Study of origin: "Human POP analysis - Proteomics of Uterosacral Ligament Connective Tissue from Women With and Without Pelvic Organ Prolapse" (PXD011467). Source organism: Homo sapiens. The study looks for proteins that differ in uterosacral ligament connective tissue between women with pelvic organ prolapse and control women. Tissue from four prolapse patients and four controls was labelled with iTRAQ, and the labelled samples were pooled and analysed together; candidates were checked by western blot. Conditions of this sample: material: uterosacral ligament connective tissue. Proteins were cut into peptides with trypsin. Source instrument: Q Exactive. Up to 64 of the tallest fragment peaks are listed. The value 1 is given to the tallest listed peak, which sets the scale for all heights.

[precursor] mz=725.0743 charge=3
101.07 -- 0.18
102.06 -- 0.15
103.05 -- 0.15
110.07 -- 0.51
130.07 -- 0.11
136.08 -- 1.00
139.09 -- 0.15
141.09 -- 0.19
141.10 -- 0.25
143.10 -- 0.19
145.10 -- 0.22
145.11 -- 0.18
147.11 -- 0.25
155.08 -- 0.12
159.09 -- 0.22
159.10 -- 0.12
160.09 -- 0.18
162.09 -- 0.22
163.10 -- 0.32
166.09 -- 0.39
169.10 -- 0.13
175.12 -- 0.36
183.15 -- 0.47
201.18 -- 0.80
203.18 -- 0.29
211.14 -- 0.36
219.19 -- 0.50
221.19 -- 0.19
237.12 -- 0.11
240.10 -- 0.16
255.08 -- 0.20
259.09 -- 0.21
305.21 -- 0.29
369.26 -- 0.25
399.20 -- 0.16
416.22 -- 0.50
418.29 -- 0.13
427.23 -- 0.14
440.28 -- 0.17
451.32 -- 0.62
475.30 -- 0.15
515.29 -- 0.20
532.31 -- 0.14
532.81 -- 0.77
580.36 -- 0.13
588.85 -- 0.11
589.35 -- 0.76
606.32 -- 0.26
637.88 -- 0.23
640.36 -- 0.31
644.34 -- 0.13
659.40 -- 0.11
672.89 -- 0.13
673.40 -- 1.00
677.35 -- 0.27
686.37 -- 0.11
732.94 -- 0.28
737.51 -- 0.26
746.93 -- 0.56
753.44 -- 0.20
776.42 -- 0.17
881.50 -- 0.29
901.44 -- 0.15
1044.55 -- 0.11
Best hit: (itraq8)-K(itraq8)PDDLPAFPLFSAF
How sure: almost certain
Molecular formula: C91[13C]14H157N21[15N]2O26
Calculated mass: 2172.2081 Da
Precursor error: -3.2 ppm
Cleavages seen: 9 of 13
Protein match: Choline transporter-like protein 2 (SLC44A2, Q8IWA5)
Residues: 481-494
Precursor neutral mass: 2172.201 Da
Annotation: [(166.09, "y1"), (237.12, "y2"), (305.21, "tag ion"), (369.26, "b1^2+"), (475.30, "b3^2+"), (532.81, "b4^2+"), (580.36, "b5-H2O^2+"), (589.35, "b5^2+"), (637.88, "b6^2+"), (673.40, "b7^2+"), (737.51, "b1"), (746.93, "b8^2+")]